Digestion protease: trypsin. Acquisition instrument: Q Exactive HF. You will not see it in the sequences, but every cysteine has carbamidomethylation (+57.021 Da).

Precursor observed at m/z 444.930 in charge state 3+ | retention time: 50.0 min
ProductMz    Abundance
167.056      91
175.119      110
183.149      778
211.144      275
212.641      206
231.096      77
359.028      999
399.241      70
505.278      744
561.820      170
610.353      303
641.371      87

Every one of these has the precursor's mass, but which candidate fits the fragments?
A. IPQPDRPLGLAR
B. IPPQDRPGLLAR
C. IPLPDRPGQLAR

Final answer: C, IPLPDRPGQLAR.

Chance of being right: 0.99
Matched peaks:
175.119  y1
641.371  y6
399.241  y7^2
505.278  y9^2
561.820  y10^2
610.353  y11^2
211.144  b2
183.149  a2